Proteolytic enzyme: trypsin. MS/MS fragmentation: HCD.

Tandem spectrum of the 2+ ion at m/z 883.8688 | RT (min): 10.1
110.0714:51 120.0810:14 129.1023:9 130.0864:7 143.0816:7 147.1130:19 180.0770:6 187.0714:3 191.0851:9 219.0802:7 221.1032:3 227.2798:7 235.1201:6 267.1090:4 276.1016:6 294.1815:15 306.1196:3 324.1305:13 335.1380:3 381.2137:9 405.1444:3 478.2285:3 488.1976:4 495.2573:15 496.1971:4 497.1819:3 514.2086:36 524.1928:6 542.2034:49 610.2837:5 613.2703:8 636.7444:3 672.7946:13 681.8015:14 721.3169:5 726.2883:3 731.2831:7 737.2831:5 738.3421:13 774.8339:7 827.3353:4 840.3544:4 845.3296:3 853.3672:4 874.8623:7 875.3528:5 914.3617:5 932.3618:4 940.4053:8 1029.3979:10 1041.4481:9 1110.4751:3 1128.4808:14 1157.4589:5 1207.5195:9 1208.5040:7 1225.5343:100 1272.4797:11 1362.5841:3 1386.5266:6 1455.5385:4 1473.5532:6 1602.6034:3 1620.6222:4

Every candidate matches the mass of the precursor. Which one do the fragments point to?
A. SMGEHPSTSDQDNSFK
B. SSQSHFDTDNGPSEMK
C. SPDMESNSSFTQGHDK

It's A: SMGEHPSTSDQDNSFK. Number of matched b and y ions: 31 for A, 3 for B and 4 for C.

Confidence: 99%
Peak assignments:
147.1130: y1
294.1815: y2
381.2137: y3
495.2573: y4
610.2837: y5
738.3421: y6
853.3672: y7
940.4053: y8
1041.4481: y9
1128.4808: y10
1225.5343: y11
613.2703: y11^2+
1362.5841: y12
681.8015: y12^2+
774.8339: y14^2+
840.3544: y15^2+
219.0802: b2
276.1016: b3
405.1444: b4
542.2034: b5
726.2883: b7
827.3353: b8
914.3617: b9
1029.3979: b10
1157.4589: b11
1272.4797: b12
636.7444: b12^2+
1386.5266: b13
1473.5532: b14
737.2831: b14^2+
1620.6222: b15
129.1023: y1-H2O
130.0864: y1-NH3
478.2285: y4-NH3
721.3169: y6-NH3
1110.4751: y10-H2O
1207.5195: y11-H2O
1208.5040: y11-NH3
672.7946: y12-H2O^2+
524.1928: b5-H2O
1455.5385: b14-H2O
1602.6034: b15-H2O
191.0851: a2
514.2086: a5
874.8623: precursor-H2O^2+
875.3528: precursor-NH3^2+
187.0714: int GE
235.1201: int HP
267.1090: int EH
306.1196: int GEH-H2O
324.1305: int GEH
488.1976: int PSTSD
110.0714: H immonium
120.0810: F immonium